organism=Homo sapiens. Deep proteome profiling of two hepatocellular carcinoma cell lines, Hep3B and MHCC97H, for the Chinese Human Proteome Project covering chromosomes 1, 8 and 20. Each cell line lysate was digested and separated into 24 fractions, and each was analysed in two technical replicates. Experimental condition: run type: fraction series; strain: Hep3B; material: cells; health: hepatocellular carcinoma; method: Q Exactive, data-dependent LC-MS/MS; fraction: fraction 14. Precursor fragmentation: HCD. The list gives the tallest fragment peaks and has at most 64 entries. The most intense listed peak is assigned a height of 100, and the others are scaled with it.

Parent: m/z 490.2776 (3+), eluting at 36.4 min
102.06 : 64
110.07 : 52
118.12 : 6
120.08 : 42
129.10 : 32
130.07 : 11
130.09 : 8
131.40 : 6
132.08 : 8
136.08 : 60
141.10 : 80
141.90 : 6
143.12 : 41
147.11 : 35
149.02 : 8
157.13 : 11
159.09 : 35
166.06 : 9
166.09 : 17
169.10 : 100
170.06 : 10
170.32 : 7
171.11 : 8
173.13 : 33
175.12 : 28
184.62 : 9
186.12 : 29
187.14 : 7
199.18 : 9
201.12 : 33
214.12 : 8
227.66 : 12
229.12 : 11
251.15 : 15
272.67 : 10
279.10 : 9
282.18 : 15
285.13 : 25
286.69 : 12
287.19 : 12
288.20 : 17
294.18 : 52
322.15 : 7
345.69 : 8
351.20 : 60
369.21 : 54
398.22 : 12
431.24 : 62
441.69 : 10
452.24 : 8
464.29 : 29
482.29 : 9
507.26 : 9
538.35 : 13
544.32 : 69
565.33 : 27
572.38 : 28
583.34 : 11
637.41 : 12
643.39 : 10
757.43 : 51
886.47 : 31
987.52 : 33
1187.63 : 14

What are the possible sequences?
PAISITENVLHFK, firm, 99%

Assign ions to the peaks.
[(147.11, "y1"), (294.18, "y2"), (431.24, "y3"), (544.32, "y4"), (272.67, "y4 2+"), (643.39, "y5"), (757.43, "y6"), (886.47, "y7"), (987.52, "y8"), (1187.63, "y10"), (169.10, "b2"), (282.18, "b3"), (369.21, "b4"), (482.29, "b5"), (583.34, "b6"), (129.10, "y1-H2O"), (130.09, "y1-NH3"), (351.20, "b4-H2O"), (464.29, "b5-H2O"), (565.33, "b6-H2O"), (141.10, "a2"), (173.13, "internal-IS-CO"), (186.12, "internal-NV-CO"), (201.12, "internal-IS"), (214.12, "internal-NV"), (251.15, "internal-LH"), (285.13, "internal-HF"), (398.22, "internal-LHF"), (102.06, "immonium E"), (110.07, "immonium H"), (120.08, "immonium F")]